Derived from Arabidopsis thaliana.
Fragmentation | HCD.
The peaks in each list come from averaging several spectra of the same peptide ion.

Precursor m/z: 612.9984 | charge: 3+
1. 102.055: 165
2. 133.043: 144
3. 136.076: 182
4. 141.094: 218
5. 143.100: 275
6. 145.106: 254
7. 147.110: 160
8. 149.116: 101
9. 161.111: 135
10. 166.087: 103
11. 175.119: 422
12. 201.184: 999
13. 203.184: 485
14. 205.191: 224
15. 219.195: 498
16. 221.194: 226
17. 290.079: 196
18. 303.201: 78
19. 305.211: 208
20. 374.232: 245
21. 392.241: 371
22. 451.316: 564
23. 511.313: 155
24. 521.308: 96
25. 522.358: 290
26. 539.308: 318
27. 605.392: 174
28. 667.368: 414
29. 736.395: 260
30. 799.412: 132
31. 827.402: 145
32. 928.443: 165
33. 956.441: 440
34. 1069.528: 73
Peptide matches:
- (itraq8)-SFQC(cam)ELVM(ox)AK(itraq8): 99%
Monoisotopic mass: 1835.9735 Da | Protein match: Ribulose bisphosphate carboxylase/oxygenase activase, chloroplastic (RCA, P10896) | Residues: 172-181 | Protein's organism: Arabidopsis thaliana | Stretches of unproven order: V7-M8
Identified fragments:
  102.06 immonium E
  133.04 immonium C(cam)
  305.21 intact tag
  392.24 b(1)
  451.32 y(1)
  511.31 a(2)
  521.31 b(2)-H2O
  522.36 y(2)
  539.31 b(2)
  605.39 y(3)-CH4SO
  667.37 b(3)
  799.41 a(4)
  827.40 b(4)
  928.44 a(5)
  956.44 b(5)
  1069.53 b(6)